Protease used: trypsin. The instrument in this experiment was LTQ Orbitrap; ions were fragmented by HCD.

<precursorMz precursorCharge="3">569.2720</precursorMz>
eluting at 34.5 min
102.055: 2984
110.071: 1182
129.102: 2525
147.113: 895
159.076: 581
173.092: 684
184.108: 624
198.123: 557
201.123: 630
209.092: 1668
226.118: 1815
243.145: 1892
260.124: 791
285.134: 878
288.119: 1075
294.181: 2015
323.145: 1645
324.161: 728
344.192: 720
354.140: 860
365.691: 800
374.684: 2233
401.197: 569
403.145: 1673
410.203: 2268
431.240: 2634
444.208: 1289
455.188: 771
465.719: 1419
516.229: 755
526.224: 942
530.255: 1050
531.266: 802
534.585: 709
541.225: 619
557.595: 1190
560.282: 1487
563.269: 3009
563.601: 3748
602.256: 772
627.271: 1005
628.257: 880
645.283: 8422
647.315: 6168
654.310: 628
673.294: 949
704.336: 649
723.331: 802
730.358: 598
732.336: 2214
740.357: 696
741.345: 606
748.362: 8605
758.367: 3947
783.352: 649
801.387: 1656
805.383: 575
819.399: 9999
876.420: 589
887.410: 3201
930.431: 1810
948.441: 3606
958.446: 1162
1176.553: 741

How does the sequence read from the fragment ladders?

Neutral precursor mass: 1704.794 Da, from m/z 569.2720 at charge 3+.

Stepping through the y ions from the C-terminus, beginning from water plus a proton (19.018):
y1 147.113: +128.095 = K
y2 294.181: +147.068 = F
y3 431.240: +137.059 = H
y4 560.282: +129.042 = E
y5 647.315: +87.033 = S
y6 748.362: +101.047 = T
y7 819.399: +71.037 = A
y8 948.441: +129.042 = E
y10 1176.553: +228.112 = a gap, perhaps D + L/I, or E + V, or M + P
Delta (MH+ - last y): 529.25 = a gap, left open

b ions, from the N-terminus, starting at a proton (1.007):
b2 243.145: +242.138 = a gap, perhaps E + L/I, or K + N
b3 344.192: +101.047 = T
b4 530.255: +186.063 = E(+57.02)
b5 645.283: +115.028 = D
b6 758.367: +113.084 = L/I
b7 887.410: +129.043 = E
b8 958.446: +71.036 = A

Putting the steps together: <gap 242.138>TE(cam)DLEATSEHFK. This is not a full sequence. L stands for leucine or isoleucine, which have the same mass.

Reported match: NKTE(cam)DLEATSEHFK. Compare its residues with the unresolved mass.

- NK: calculated 242.138, observed 242.138
The whole peptide comes to 1704.795 Da, against 1704.794 measured.

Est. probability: 85%
Fragment matches:
mz,ion
102.055,imm E
110.071,imm H
129.102,y1-H2O
147.113,y1
173.092,int. AT
226.118,b2-NH3
243.145,b2
260.124,int. ATS
285.134,int. HF
288.119,int. TE(cam)
294.181,y2
323.145,b5^2+
324.161,y5^2+
344.192,b3
354.140,int. SEH
374.684,y6^2+
401.197,y7-H2O^2+
403.145,int. TE(cam)D
410.203,y7^2+
431.240,y3
444.208,b7^2+
455.188,int. TSEH
465.719,y8-H2O^2+
516.229,int. TE(cam)DL
530.255,b4
531.266,y9^2+
560.282,y4
563.269,precursor-H2O^3+
563.601,precursor-NH3^3+
627.271,b5-H2O
628.257,b5-NH3
645.283,b5
647.315,y5
673.294,y11-NH3^2+
723.331,y12-H2O^2+
730.358,y6-H2O
732.336,y12^2+
740.357,b6-H2O
741.345,b6-NH3
748.362,y6
758.367,b6
801.387,y7-H2O
819.399,y7
887.410,b7
930.431,y8-H2O
948.441,y8
958.446,b8
1176.553,y10